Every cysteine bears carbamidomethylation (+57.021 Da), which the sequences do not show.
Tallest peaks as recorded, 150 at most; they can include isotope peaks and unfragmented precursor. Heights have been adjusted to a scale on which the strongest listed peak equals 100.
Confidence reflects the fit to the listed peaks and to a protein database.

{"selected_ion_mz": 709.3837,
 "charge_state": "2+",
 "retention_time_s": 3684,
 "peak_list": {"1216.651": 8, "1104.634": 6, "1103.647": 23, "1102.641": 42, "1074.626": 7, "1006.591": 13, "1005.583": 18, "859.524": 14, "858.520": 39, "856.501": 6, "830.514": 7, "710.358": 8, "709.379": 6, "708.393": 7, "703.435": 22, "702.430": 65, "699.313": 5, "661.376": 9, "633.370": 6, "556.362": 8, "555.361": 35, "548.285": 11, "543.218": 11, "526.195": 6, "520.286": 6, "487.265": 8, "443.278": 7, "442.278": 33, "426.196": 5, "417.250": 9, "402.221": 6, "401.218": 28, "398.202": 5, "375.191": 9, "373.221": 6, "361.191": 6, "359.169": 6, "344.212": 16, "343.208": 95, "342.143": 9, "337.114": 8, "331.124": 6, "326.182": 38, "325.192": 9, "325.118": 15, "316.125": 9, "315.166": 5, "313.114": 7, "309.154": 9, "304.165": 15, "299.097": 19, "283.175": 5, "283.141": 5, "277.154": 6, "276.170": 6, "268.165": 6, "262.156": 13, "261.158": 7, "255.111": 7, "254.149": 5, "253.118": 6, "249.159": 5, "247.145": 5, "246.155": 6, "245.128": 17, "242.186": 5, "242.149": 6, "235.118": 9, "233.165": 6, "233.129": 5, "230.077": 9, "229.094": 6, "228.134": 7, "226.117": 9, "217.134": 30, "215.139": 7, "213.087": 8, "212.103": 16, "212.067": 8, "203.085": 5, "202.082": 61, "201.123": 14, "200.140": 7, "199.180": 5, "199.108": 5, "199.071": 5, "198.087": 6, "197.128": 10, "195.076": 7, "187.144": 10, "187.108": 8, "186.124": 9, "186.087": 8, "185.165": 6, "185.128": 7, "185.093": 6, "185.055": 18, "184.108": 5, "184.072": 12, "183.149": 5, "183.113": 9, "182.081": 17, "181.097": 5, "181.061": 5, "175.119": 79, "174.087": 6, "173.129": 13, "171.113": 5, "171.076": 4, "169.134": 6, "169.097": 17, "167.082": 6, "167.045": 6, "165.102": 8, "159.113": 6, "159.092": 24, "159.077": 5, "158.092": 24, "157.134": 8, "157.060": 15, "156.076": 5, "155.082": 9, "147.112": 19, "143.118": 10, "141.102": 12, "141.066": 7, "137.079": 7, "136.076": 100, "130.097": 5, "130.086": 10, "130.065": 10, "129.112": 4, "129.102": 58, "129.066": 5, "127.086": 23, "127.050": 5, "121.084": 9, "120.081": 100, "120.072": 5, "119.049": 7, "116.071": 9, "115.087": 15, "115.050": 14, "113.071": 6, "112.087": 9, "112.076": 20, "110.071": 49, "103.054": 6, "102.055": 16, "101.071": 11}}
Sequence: SNNPFK(fo)FLVPAR (0.90)
Modifications: formylation on K6
Elemental formula: C66H100N18O17
Theoretical neutral mass: 1416.7514 Da
Error: +1.0 ppm
Intensity explained: 52%
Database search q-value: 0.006
Measured neutral mass: 1416.753 Da
Order taken from the database: S1-N2
Fragment annotation: [(175.119, "y1 +R"), (246.155, "y2 +A"), (343.208, "y3 +P"), (442.278, "y4 +V"), (555.361, "y5 +L"), (702.430, "y6 +F"), (858.520, "y7 +K(fo)"), (1005.583, "y8 +F"), (1102.641, "y9 +P"), (202.082, "b2 +SN"), (316.125, "b3 +N"), (158.092, "y1-NH3"), (326.182, "y3-NH3"), (184.072, "b2-H2O"), (185.055, "b2-NH3"), (299.097, "b3-NH3"), (543.218, "b5-NH3"), (699.313, "b6-NH3"), (174.087, "a2"), (709.379, "parent++"), (141.102, "PA-CO internal"), (169.097, "PA internal"), (169.134, "VP-CO internal"), (184.108, "NP-CO internal"), (197.128, "VP internal"), (212.103, "NP internal"), (217.134, "PF-CO internal"), (229.094, "NN internal"), (233.165, "FL-CO internal"), (245.128, "PF internal"), (261.158, "FL internal"), (268.165, "VPA internal"), (276.170, "FK(fo)-CO internal"), (304.165, "FK(fo) internal"), (359.169, "NPF internal"), (401.218, "PFK(fo) internal"), (417.250, "K(fo)FL internal"), (548.285, "PFK(fo)F internal"), (112.087, "imm(R-NH3)"), (120.081, "imm(F)"), (129.112, "imm(R)"), (121.084, "imm(F) iso1"), (203.085, "b2 iso1"), (344.212, "y3 iso1"), (402.221, "PFK(fo) internal iso1"), (443.278, "y4 iso1"), (556.362, "y5 iso1"), (703.435, "y6 iso1"), (859.524, "y7 iso1"), (1006.591, "y8 iso1"), (1103.647, "y9 iso1")]

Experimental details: Proteolytic enzyme: trypsin. Fragmented by HCD.